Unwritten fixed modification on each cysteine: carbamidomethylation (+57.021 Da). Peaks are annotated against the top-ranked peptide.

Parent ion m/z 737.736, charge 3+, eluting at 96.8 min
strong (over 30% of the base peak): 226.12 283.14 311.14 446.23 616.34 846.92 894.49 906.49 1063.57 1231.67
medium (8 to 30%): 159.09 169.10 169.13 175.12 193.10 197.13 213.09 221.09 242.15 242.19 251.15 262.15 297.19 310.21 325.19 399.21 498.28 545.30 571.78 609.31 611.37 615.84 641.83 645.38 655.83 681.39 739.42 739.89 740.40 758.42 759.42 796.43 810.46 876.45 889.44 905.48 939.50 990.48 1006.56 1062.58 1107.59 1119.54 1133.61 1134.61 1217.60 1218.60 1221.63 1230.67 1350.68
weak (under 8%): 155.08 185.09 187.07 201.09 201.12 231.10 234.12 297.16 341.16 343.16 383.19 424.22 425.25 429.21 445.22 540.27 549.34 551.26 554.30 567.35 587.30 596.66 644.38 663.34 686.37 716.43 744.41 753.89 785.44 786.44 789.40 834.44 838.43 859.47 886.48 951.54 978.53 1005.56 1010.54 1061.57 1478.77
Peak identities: 175.12 = y1; 399.21 = y3; 498.28 = y4; 611.37 = y5; 739.42 = y6; 810.46 = y7; 939.50 = y8; 1010.54 = y9; 1107.59 = y10; 554.30 = y10^2; 1221.63 = y11; 1350.68 = y12; 1478.77 = y13; 739.89 = y13^2; 796.43 = y14^2; 894.49 = y16^2; 596.66 = y16^3; 311.14 = b2; 424.22 = b3; 283.14 = a2; 310.21 = internal LPV; 567.35 = internal PVLKE; 681.39 = internal PVLKEN
Top candidate: YFLPVLKENPAEAQIVSHR
Estimated confidence: secure, 99%
Modified residues: none | Calculated monoisotopic mass: 2210.1848 Da | Intensity explained: 33% | Bonds covered: 15 of 18 | Taxon: Ruegeria pomeroyi | Order taken from the database: Y1-F2, P4-V5, S17-H18

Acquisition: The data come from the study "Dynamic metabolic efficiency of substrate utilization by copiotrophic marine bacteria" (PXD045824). Organisms in this study: Alteromonas macleodii and Ruegeria pomeroyi DSS-3. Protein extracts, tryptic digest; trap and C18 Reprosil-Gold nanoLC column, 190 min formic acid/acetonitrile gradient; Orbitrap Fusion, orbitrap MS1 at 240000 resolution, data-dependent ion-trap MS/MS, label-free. Conditions of this sample: strain: DSS-3; material: cells; medium: glucose + acetate. The protease here was trypsin. Spectrometer: Orbitrap Fusion.